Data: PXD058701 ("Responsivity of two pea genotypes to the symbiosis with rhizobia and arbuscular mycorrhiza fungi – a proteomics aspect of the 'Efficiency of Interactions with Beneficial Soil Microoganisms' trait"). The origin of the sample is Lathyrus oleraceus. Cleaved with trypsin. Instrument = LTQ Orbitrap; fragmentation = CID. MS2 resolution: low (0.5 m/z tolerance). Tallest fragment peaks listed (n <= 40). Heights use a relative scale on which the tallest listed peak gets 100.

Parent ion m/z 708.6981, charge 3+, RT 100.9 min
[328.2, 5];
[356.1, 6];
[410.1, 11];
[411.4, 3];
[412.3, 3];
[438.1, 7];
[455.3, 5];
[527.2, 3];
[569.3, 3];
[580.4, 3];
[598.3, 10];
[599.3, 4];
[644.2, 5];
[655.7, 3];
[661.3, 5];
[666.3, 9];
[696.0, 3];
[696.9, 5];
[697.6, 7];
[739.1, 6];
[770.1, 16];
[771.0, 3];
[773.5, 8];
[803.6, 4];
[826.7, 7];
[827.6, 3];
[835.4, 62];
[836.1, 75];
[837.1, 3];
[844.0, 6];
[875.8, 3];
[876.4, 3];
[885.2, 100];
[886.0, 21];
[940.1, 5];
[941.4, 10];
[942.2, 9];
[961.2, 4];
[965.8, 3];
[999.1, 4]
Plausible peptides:
  GANLVMDNDILKELADAHGK (fairly high)
Modified residues: none | Formula: C90H150N26O31S | Calculated mass: 2123.0681 Da | Precursor error: +2.1 ppm | Intensity explained: 51% | Bonds covered: 9 of 19 | Protein match: NADP-dependent oxidoreductase domain-containing protein (KIW84_053045, A0A9D4WP95) | Location: 226-245 | Precursor neutral mass: 2123.072 Da | Residues the ladder does not order: G1-A2, D7-L14, A17-H18, G19-K20
Fragment assignments:
- y16 2+, 885.2
- y15 2+, 835.4
- y14 2+, 770.1
- y6, 598.3
- y17 2+, 941.4
- y18 3+, 666.3
- b5, 455.3
- y6 isotope, 599.3
- b18 2+, 961.2
- y4, 412.3
- y5, 527.2
- b6-NH3, 569.3